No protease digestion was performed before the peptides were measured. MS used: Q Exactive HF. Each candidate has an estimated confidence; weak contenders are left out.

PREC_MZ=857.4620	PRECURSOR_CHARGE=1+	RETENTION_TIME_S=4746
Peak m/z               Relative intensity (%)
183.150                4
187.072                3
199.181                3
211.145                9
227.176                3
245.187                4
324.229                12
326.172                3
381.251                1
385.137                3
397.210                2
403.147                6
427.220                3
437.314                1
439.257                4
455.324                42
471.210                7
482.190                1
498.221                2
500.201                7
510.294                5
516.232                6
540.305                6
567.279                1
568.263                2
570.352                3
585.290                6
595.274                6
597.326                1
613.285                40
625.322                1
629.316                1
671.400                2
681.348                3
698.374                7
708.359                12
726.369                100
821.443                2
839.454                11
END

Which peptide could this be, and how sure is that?
GETDPLLI
Estimated confidence: 99%

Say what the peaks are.
int PL-CO = 183.150, b2 = 187.072, int PL = 211.145, y2-H2O = 227.176, y2 = 245.187, int PLL = 324.229, int DPL = 326.172, b4-H2O = 385.137, b4 = 403.147, int TDPL = 427.220, y4-H2O = 437.314, int DPLL = 439.257, y4 = 455.324, b5-H2O = 482.190, b5 = 500.201, y5 = 570.352, a6 = 585.290, b6-H2O = 595.274, b6 = 613.285, y6 = 671.400, a7 = 698.374, b7-H2O = 708.359, b7 = 726.369, precursor-H2O = 839.454

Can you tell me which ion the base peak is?
Peak m/z 726.369 -> b7: the first 7 residues (GETDPLL), charge 1+.

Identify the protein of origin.
DNA-directed RNA polymerases I, II, and III subunit RPABC2 (POLR2F, P61218), residues 85 to 92.